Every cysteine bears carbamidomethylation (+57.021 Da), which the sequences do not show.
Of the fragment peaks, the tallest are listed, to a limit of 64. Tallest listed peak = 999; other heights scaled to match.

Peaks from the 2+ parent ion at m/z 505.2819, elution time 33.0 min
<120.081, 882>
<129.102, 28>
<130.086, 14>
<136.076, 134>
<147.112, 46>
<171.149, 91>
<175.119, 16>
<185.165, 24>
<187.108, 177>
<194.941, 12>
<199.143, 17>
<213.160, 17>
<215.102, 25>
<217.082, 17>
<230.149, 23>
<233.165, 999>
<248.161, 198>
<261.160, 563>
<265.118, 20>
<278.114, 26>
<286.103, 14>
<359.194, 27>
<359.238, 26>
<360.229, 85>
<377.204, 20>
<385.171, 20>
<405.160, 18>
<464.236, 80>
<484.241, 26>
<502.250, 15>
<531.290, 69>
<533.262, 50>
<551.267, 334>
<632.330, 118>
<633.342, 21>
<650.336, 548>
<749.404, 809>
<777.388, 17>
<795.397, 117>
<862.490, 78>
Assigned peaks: 120.081 [immonium F] | 129.102 [y1-18] | 130.086 [y1-17] | 147.112 [y1] | 171.149 [internal VV-28] | 185.165 [internal LV-28] | 187.108 [internal VS] | 199.143 [internal VV] | 213.160 [internal LV] | 217.082 [internal SE] | 230.149 [y2-18] | 233.165 [a2] | 248.161 [y2] | 261.160 [b2] | 359.194 [y3-18] | 360.229 [b3] | 377.204 [y3] | 405.160 [internal SSET] | 464.236 [y4] | 533.262 [y5-18] | 551.267 [y5] | 632.330 [y6-18] | 650.336 [y6] | 749.404 [y7] | 862.490 [y8]
Plausible peptides:
1. FLVVSSETK, almost certain, 99%
Modified residues: none
Chemical formula: C46H76N10O15
Calculated mass: 1008.5492 Da
Explained intensity: 90%
Bonds covered: 8 of 8
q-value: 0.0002
Neutral mass: 1008.549 Da
Residues whose order the peaks leave open: none

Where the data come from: The sample derives from Canis lupus familiaris. The study asks whether polarized epithelial cells release distinct types of small extracellular vesicles from their apical and basolateral sides. Small extracellular vesicles were isolated from the conditioned media of polarized MDCK cells grown on culture inserts and analysed by shotgun proteomics. Sample conditions: strain: MDCK; material: small extracellular vesicles (100,000 g pellet) from conditioned medium; medium: culture medium without fetal bovine serum. Cleavage enzyme: trypsin. The spectra were recorded on Q Exactive.